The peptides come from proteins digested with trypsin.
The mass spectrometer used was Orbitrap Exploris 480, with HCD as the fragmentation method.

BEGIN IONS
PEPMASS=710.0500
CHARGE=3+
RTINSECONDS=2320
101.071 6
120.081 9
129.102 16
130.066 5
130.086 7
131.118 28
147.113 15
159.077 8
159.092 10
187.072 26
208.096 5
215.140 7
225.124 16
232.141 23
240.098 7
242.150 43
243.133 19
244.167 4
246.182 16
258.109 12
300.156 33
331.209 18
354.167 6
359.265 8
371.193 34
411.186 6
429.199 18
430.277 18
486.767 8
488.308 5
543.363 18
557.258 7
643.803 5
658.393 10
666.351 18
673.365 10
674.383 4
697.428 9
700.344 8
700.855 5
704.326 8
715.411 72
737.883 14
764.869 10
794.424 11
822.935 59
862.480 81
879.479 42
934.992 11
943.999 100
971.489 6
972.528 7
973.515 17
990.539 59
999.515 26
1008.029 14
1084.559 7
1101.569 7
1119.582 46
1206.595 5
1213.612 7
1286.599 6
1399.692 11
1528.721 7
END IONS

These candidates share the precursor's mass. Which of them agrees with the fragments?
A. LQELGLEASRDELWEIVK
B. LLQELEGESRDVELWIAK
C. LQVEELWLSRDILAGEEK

A

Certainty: 0.99
Peak labels: 101.071: imm. Q | 129.102: y1-H2O+ | 130.086: y1-NH3+ | 147.113: y1+ | 159.092: imm. W | 225.124: b2-NH3+ | 242.150: b2+ | 246.182: y2+ | 354.167: b3-NH3+ | 359.265: y3+ | 371.193: b3+ | 488.308: y4+ | 673.365: y11++ | 674.383: y5+ | 737.883: y12++ | 794.424: y13++ | 822.935: y14++ | 879.479: y15++ | 934.992: y16-H2O++ | 943.999: y16++ | 999.515: y17-NH3++ | 1008.029: y17++
Probably mixed in: DALEQFGDIVVGR (2+), giving 187.072: b2+ | 232.141: y2+ | 300.156: b3+ | 331.209: y3+ | 429.199: b4+ | 430.277: y4+ | 543.363: y5+ | 557.258: b5+ | 658.393: y6+ | 704.326: b6+ | 715.411: y7+ | 862.480: y8+ | 990.539: y9+ | 1119.582: y10+